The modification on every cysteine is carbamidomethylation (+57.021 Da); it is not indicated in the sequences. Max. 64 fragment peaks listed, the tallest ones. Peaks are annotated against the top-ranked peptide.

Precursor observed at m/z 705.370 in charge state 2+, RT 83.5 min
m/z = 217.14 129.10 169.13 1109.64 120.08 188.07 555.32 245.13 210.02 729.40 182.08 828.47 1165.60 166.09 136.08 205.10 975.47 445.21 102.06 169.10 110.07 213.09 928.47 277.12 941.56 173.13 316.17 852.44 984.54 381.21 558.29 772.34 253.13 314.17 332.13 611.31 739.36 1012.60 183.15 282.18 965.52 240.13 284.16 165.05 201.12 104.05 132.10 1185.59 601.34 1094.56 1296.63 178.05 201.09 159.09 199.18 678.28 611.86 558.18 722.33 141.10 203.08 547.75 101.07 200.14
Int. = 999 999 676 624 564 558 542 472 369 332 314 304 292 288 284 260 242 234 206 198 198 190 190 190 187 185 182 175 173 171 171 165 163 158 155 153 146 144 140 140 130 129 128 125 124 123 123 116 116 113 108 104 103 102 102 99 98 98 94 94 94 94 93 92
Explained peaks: 182.08 y1+, 381.21 y3+, 611.31 y5+, 739.36 y6+, 852.44 y7+, 965.52 y8+, 1094.56 y9+, 1165.60 y10+, 1296.63 y11+, 245.13 b2+, 316.17 b3+, 445.21 b4+, 558.29 b5+, 722.33 y6-NH3+, 217.14 a2+, 314.17 internal AEL, 332.13 internal MAE, 101.07 imm. Q, 102.06 imm. E, 104.05 imm. M, 136.08 imm. Y
Match: IMAELIQTEKAY
Posterior probability: 70%
Not ruled out: IMAELLQTEKAY [30%]
Leucine and isoleucine cannot be told apart here.
Measured neutral mass: 1408.725 Da

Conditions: The sample originates from Homo sapiens. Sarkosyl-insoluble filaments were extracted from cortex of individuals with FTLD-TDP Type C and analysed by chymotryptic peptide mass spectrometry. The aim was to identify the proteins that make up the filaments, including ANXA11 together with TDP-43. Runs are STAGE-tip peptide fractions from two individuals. Enzyme: chymotrypsin. MS instrument: Q Exactive Plus | fragmentation: HCD.